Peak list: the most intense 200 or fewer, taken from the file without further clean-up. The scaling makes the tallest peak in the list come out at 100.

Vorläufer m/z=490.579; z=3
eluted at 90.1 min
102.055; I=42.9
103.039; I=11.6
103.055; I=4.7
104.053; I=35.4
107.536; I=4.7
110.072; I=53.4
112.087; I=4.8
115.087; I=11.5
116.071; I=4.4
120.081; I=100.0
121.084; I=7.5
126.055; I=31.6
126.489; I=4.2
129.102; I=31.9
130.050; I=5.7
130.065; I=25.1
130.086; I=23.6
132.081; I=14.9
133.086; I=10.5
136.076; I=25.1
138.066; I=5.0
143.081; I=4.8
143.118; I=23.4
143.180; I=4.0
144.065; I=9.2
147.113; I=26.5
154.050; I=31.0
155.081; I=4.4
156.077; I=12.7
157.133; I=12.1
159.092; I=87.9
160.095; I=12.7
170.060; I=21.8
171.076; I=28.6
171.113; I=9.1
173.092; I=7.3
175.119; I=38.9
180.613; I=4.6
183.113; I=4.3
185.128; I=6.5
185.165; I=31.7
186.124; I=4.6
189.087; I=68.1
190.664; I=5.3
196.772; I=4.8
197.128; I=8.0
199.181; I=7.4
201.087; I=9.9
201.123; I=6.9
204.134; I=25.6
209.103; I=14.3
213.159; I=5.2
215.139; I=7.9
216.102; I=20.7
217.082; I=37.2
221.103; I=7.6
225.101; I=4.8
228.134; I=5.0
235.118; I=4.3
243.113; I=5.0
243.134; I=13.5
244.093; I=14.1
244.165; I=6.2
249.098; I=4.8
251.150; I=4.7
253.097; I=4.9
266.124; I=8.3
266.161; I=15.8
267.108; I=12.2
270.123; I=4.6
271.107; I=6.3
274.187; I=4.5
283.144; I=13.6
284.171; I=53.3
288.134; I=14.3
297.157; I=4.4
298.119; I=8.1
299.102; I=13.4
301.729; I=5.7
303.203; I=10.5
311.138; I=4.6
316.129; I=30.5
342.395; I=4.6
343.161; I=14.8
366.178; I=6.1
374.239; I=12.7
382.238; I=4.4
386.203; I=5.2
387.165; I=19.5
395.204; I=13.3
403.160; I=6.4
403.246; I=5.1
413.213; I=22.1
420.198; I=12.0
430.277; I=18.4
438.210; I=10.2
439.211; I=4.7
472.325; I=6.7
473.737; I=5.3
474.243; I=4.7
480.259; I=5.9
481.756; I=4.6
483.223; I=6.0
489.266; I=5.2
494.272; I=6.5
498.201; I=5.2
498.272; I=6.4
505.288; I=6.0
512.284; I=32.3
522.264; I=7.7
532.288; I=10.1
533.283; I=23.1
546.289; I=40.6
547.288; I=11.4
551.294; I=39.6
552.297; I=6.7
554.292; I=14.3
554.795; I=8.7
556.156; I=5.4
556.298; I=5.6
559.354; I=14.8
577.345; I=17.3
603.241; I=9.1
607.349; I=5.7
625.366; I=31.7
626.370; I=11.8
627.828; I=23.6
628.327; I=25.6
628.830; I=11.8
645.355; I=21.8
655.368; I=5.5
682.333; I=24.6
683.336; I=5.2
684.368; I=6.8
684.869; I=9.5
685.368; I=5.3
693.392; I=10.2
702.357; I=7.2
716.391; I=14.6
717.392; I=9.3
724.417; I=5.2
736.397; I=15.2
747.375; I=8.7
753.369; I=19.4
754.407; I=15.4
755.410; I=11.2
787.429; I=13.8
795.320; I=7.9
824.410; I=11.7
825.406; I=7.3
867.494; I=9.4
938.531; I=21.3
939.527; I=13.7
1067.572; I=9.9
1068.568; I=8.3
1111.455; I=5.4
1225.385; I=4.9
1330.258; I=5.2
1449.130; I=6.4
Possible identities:
* SEWEALEIVEHK: 99%
PTMs: none; Formula: C66H100N16O22; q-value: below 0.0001; Source protein: ER membrane protein complex subunit 3 (LOC127377869, A0A8P4KSI0); Organism: Dicentrarchus labrax; Observed mass: 1468.715 Da
What each peak is: 147.113 (y(1) +K) | 284.171 (y(2) +H) | 413.213 (y(3) +E) | 512.284 (y(4) +V) | 625.366 (y(5) +I) | 754.407 (y(6) +E) | 867.494 (y(7) +L) | 938.531 (y(8) +A) | 1067.572 (y(9) +E) | 217.082 (b(2) +SE) | 403.160 (b(3) +W) | 603.241 (b(5) +EA) | 129.102 (y(1)-H2O) | 130.086 (y(1)-NH3) | 266.161 (y(2)-H2O) | 395.204 (y(3)-H2O) | 494.272 (y(4)-H2O) | 736.397 (y(6)-H2O) | 189.087 (a(2)) | 366.178 (internal VEH) | 387.165 (internal WEA) | 102.055 (imm. E) | 110.072 (imm. H) | 159.092 (imm. W) | 160.095 (imm. W isotope) | 626.370 (y(5) isotope) | 755.410 (y(6) isotope) | 939.527 (y(8) isotope) | 1068.568 (y(9) isotope)
Probably co-isolated: AHGATIMAAVGDAVGK/3 at m/z 490.26, with 204.134 (y(2)) | 209.103 (b(2)) | 266.124 (b(3)) | 303.203 (y(3)) | 374.239 (y(4)) | 438.210 (b(5)) | 489.266 (y(5)) | 546.289 (y(6)) | 551.294 (b(6)) | 645.355 (y(7)) | 682.333 (b(7)) | 716.391 (y(8)) | 753.369 (b(8)) | 787.429 (y(9)) | 824.410 (b(9))

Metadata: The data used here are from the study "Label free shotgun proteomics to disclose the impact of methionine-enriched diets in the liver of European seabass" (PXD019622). Source species: Dicentrarchus labrax. Protease used: trypsin. Data acquired on Q Exactive.